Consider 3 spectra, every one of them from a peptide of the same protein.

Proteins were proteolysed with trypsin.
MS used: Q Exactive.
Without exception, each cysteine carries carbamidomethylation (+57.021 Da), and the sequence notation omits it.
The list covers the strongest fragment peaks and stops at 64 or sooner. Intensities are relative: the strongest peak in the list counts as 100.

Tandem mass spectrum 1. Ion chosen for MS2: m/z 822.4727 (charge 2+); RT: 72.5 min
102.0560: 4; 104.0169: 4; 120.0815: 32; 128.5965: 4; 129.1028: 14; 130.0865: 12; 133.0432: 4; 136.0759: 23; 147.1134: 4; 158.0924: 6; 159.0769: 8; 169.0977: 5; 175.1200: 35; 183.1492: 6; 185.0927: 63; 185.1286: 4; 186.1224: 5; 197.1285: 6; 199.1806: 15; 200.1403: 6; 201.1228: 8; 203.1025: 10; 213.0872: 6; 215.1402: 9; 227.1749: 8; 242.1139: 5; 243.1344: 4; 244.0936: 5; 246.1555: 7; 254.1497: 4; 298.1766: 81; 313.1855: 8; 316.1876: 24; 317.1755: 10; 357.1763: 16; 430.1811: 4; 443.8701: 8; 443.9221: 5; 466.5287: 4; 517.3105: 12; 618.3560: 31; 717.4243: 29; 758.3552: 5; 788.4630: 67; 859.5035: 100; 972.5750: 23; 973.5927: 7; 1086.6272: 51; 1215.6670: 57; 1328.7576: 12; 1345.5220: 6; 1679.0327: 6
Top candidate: TTLIENLAAVTGTIAR 99%
Ions assigned:
175.12 y1+
246.16 y2+
517.31 y5+
618.36 y6+
717.42 y7+
788.46 y8+
859.50 y9+
972.58 y10+
1086.63 y11+
1215.67 y12+
1328.76 y13+
203.10 b2+
316.19 b3+
158.09 y1-NH3+
185.09 b2-H2O+
298.18 b3-H2O+
159.08 internal TG
185.13 internal LA
197.13 internal TL-H2O
199.18 internal LI-CO
201.12 internal VT
215.14 internal TL
227.17 internal LI
243.13 internal IE
244.09 internal EN
357.18 internal IEN
102.06 imm. E

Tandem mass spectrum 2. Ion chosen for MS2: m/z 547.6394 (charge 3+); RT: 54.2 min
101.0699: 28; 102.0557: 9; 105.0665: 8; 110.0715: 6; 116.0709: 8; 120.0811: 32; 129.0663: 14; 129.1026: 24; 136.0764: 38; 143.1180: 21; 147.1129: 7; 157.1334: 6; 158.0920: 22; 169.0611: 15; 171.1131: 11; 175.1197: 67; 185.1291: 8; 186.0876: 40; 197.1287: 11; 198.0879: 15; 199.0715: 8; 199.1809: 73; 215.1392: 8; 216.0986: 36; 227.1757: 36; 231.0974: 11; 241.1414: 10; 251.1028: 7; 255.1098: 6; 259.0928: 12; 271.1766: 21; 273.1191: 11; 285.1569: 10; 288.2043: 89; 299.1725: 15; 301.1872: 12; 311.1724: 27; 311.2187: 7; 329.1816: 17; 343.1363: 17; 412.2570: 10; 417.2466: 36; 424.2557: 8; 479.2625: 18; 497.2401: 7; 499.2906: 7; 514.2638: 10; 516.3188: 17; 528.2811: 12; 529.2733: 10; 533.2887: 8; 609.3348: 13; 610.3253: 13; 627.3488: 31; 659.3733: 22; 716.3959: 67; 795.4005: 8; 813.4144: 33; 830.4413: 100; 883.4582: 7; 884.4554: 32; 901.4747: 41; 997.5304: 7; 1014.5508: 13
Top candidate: ILGQSQLANGIEEIR 99%
Ions assigned:
175.12 y1+
288.20 y2+
417.25 y3+
659.37 y5+
716.40 y6+
830.44 y7+
901.47 y8+
227.18 b2+
412.26 b4+
499.29 b5+
627.35 b6+
158.09 y1-NH3+
271.18 y2-NH3+
528.28 y4-H2O+
813.41 y7-NH3+
883.46 y8-H2O+
884.46 y8-NH3+
997.53 y9-NH3+
609.33 b6-H2O+
610.33 b6-NH3+
199.18 a2+
143.12 internal LG-CO
157.13 internal LA-CO
171.11 internal LG
185.13 internal LA
186.09 internal GQ
198.09 internal QS-H2O
216.10 internal QS
231.10 internal EE-CO
255.11 internal GQS-H2O
259.09 internal EE
273.12 internal GQS
285.16 internal NGI
299.17 internal LGQ
311.17 internal SQL-H2O
329.18 internal SQL
101.07 imm. Q
102.06 imm. E

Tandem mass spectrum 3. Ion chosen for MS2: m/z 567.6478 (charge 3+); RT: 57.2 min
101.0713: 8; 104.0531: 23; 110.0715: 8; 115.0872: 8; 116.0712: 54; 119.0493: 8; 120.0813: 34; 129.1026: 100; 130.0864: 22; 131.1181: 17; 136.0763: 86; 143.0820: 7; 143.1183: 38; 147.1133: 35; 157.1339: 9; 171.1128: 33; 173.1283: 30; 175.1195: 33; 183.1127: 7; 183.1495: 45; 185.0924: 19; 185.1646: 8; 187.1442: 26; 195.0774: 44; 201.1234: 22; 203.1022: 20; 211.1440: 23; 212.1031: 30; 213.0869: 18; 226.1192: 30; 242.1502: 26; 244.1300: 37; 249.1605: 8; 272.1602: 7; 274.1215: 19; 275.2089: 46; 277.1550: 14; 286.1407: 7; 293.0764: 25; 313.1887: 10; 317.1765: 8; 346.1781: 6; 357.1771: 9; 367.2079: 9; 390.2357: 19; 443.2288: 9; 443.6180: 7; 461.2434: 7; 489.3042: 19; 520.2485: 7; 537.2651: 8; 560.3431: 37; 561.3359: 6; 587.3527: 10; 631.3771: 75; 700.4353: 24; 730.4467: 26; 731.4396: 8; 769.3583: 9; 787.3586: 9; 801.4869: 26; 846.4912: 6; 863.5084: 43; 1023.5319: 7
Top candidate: NPDPIYSLAVAAVDKK 99%
Ions assigned:
147.11 y1+
275.21 y2+
390.24 y3+
489.30 y4+
560.34 y5+
631.38 y6+
730.45 y7+
801.49 y8+
212.10 b2+
537.27 b5+
787.36 b7+
129.10 y1-H2O+
130.09 y1-NH3+
272.16 y5-NH3++
195.08 b2-NH3+
520.25 b5-NH3+
769.36 b7-H2O+
242.15 internal AVA
286.14 internal AVD
313.19 internal AVAA
357.18 internal AAVD
461.24 internal PIYS
136.08 imm. Y

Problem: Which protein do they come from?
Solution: Elongation factor G (HMPREF9195_01723, A0AA87TE98, Treponema medium).

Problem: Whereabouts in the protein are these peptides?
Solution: TTLIENLAAVTGTIAR (22-37), NPDPIYSLAVAAVDKK (395-410), ILGQSQLANGIEEIR (622-636).

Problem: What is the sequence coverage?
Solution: 47 of 692 residues; coverage 7%.